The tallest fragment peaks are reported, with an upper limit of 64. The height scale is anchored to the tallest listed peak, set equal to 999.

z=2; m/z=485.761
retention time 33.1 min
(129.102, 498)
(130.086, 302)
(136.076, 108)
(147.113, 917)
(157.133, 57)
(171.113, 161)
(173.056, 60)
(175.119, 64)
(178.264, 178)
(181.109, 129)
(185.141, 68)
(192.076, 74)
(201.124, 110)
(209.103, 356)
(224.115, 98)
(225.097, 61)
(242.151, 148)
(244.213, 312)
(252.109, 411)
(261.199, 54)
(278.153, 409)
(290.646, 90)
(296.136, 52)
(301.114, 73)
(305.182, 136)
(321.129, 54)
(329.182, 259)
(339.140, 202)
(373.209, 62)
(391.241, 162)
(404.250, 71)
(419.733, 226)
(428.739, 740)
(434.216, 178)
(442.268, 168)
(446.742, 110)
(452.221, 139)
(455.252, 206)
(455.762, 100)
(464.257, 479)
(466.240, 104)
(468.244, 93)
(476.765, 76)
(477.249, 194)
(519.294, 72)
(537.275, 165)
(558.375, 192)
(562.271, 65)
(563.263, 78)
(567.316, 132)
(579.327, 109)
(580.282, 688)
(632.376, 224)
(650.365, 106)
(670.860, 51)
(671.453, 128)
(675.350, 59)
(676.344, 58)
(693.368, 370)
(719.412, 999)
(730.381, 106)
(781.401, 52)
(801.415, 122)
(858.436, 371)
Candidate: (carb)-AHSIQIMK - 90%
Chemical formula: C41H71N13O12S | Theoretical neutral mass: 969.5066 Da | Bond coverage: 7 of 7 | From protein: Large ribosomal subunit protein eL20 (Rpl18a, P62717) | Location: 121-128 | Stretches of unproven order: none
Explained peaks: 129.102 [y1-H2O], 130.086 [y1-NH3], 147.113 [y1], 201.124 [int(SI)], 224.115 [a2], 225.097 [int(HS)], 242.151 [int(IQ)], 252.109 [b2], 278.153 [y2], 290.646 [b5++], 321.129 [b3-H2O], 329.182 [int(SIQ)], 339.140 [b3], 391.241 [y3], 419.733 [y7-H2O++], 428.739 [y7++], 434.216 [b4-H2O], 442.268 [int(SIQI)], 452.221 [b4], 466.240 [int(HSIQ)], 477.249 [parent-NH3++], 519.294 [y4], 562.271 [b5-H2O], 563.263 [b5-NH3], 580.282 [b5], 632.376 [y5], 675.350 [b6-H2O], 676.344 [b6-NH3], 693.368 [b6], 719.412 [y6]

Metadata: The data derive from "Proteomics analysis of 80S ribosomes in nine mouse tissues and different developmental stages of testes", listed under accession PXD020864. The sample analysed here came from Mus musculus. The study profiles the protein composition of 80S monosomes purified from nine adult mouse tissues to look for tissue-specific ribosome heterogeneity. It also profiles testes at 1, 2, 3 and 4 weeks after birth to follow ribosome composition during testis development. Peptides were produced with trypsin as the protease. Fragmentation by HCD; spectra measured on Orbitrap Fusion Lumos.